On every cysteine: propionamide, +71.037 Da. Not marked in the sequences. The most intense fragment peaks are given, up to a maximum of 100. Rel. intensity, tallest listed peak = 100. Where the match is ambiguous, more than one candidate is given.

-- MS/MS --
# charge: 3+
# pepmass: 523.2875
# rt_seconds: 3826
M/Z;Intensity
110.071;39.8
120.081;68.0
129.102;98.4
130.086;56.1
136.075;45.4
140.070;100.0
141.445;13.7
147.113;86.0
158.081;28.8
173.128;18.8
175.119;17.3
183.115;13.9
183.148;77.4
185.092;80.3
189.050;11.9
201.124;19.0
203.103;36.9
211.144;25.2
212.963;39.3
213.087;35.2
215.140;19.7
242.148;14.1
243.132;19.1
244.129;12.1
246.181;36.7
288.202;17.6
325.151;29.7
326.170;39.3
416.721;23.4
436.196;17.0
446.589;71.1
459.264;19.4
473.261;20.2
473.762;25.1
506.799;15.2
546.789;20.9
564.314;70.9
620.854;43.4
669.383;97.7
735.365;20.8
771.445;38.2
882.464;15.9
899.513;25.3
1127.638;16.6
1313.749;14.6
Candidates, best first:
#1 ETPLDLQHQLFVK 99%
Formula: C72H114N18O21
Error: +0.0 ppm
Explained intensity: 59%
Bond coverage: 8 of 12
Protein: Chitobiosyldiphosphodolichol beta-mannosyltransferase (ALG1, F1N2J7)
Taxon: Bos taurus
Observed mass: 1566.841 Da
Residues the ladder does not order: E1-T2, H8-F11
Peak labels:
mz,ion
110.071,immonium H
120.081,immonium F
129.102,y1-18
130.086,y1-17
147.113,y1
183.148,int PL-28
203.103,a2
211.144,int PL
213.087,b2-18
242.148,int LQ
246.181,y2
326.170,int PLD
446.589,y11^3
506.799,y8^2
564.314,y9^2
620.854,y10^2
669.383,y11^2
771.445,y6
899.513,y7

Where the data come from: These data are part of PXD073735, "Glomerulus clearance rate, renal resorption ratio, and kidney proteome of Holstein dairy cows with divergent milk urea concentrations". Sample organism: Bos taurus. Sample conditions: strain: German Holstein; material: kidney cortex and medulla; medium: total mixed ration, 15% crude protein. Protease used: trypsin. For these measurements the instrument was Q Exactive HF.